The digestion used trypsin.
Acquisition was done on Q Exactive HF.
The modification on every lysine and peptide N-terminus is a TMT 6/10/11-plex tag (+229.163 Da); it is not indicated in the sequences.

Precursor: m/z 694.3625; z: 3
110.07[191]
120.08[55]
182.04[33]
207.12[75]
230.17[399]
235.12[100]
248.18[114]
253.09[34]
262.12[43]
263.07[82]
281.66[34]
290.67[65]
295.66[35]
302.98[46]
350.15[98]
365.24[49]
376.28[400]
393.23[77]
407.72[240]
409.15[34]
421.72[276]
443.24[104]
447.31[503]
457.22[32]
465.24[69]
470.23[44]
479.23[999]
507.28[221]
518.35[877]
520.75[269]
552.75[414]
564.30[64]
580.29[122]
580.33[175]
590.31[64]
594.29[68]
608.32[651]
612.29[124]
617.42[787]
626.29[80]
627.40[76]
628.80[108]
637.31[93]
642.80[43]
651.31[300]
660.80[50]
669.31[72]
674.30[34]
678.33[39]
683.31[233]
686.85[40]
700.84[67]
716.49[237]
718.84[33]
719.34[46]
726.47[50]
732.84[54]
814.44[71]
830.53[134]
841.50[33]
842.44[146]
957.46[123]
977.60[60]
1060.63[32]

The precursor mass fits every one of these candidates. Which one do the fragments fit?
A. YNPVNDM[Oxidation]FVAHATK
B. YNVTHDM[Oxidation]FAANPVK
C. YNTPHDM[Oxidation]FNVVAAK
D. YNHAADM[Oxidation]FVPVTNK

The peptide is YNTPHDM[Oxidation]FNVVAAK (C).

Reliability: 0.99
Interpreted peaks: 376.28 = y1+, 447.31 = y2+, 518.35 = y3+, 617.42 = y4+, 716.49 = y5+, 830.53 = y6+, 977.60 = y7+, 393.23 = b1+, 507.28 = b2+, 608.32 = b3+, 842.44 = b5+, 421.72 = b5++, 957.46 = b6+, 479.23 = b6++, 552.75 = b7++, 626.29 = b8++, 683.31 = b9++, 732.84 = b10++, 1060.63 = y8-CH4SO+, 590.31 = b3-H2O+, 470.23 = b6-H2O++, 674.30 = b9-H2O++, 365.24 = a1+, 580.33 = a3+, 814.44 = a5+, 207.12 = internal PH-CO, 235.12 = internal PH, 253.09 = internal HD, 262.12 = internal FN, 263.07 = internal DM[Oxidation], 350.15 = internal PHD, 409.15 = internal M[Oxidation]FN, 110.07 = imm. H, 120.08 = imm. F, 230.17 = intact tag